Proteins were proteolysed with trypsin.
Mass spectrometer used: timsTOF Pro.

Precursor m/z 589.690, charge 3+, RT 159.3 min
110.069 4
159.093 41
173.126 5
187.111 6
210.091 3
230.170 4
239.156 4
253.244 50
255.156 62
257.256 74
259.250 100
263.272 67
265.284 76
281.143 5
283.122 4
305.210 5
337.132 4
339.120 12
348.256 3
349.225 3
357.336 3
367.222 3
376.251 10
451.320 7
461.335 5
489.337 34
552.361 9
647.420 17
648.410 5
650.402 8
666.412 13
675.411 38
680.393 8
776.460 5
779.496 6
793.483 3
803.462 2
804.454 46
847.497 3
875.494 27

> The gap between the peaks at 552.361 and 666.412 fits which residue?
Taking the difference yields 114.051, in agreement with asparagine (N), residue mass 114.043.

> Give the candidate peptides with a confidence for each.
- (tmtpro)-ALWEALLNTK(tmtpro) (0.99)

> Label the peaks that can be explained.
451.320 (y1), 552.361 (y2), 666.412 (y3), 779.496 (y4), 376.251 (b1), 489.337 (b2), 675.411 (b3), 804.454 (b4), 875.494 (b5), 648.410 (y3-H2O), 348.256 (a1), 461.335 (a2), 647.420 (a3), 776.460 (a4), 847.497 (a5), 159.093 (imm(W))

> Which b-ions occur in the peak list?
b1, b2, b3, b4 and b5.

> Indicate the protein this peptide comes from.
Sec1 family domain containing 2 (Scfd2, A0A8C2M026), residues 342 to 351; the same sequence is also encoded elsewhere (other genes: 1).